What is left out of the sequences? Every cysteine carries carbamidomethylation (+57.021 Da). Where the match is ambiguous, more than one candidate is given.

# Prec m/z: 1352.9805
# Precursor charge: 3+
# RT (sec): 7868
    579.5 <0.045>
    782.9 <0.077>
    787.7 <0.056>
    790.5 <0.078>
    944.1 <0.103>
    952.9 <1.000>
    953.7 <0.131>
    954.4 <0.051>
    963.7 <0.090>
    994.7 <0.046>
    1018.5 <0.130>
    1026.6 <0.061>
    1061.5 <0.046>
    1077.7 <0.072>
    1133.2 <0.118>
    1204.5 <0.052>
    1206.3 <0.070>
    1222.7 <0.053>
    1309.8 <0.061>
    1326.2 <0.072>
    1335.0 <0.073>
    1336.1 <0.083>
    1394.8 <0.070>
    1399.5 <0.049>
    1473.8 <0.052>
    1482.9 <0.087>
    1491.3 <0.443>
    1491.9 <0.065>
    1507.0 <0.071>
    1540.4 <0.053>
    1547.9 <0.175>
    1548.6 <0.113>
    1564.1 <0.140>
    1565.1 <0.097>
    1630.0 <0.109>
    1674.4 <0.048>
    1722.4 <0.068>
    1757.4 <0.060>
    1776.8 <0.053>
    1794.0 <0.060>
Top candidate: ESNGQVNAYNPSGASGLFQTMPGWGPTNTVDQQINAAVK[+8.0142]
Certainty: 90%
Competing matches: nothing close
Mods: a heavy SILAC label on K39
Formula: C168[13C]6H266N48[15N]2O60S
Calculated monoisotopic mass: 4055.9163 Da
Precursor error: +0.8 ppm
Intensity explained: 50%
Cleavages seen: 9 of 38
Protein match: Probable transglycosylase IsaA (isaA, A6QK59)
Position in protein: 183-221
Neutral mass: 4055.920 Da
Peaks accounted for: 994.7 y9 | 1507.0 y14 | 1564.1 y15 | 782.9 y15^2+ | 1018.5 y19^2+ | 1206.3 y22^2+ | 1335.0 y25^2+ | 1547.9 y30^2+ | 963.7 b9 | 1794.0 b18 | 1482.9 b29^2+ | 1473.8 b29-H2O^2+ | 952.9 y18^2+ or b19-H2O^2+ | 1565.1 y15 isotope

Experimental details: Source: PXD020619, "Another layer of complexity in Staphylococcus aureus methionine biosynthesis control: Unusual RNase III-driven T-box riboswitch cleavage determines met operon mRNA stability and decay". Origin (species): Staphylococcus aureus subsp. aureus str. Newman. Peptides were generated by digestion with trypsin. Spectra were acquired by CID fragmentation. MS2 resolution: low (0.5 m/z tolerance).